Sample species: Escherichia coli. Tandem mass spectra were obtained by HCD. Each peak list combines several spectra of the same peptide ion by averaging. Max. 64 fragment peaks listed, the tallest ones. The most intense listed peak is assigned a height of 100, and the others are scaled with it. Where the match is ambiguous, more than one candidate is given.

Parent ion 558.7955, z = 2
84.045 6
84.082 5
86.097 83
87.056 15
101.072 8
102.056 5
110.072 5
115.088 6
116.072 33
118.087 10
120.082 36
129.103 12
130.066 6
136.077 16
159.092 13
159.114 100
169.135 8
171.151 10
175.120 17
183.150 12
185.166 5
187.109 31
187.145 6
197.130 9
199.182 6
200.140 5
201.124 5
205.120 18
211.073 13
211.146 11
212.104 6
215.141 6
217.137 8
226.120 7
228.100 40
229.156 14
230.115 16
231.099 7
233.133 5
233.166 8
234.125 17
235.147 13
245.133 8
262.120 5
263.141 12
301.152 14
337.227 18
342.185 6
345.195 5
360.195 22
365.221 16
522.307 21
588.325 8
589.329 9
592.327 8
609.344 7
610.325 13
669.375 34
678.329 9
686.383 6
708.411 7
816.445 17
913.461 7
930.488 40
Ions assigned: 175.120 y1 +R, 522.307 y4 +SLF, 669.375 y5 +F, 816.445 y6 +F, 930.488 y7 +N, 187.109 b2 +SV, 301.152 b3 +N, 913.461 y7-NH3, 159.114 a2, 201.124 internal SL, 234.125 internal NF-CO, 262.120 internal NF, 86.097 immonium L/I, 87.056 immonium N, 120.082 immonium F
Ranking:
  SVNFFSLFR: 99%
Elemental formula: C54H77N13O13
Calculated monoisotopic mass: 1115.5764 Da
Bond coverage: 5 of 8
Protein: UPF0208 membrane protein YfbV (yfbV, P0A8D9)
Location: 8-16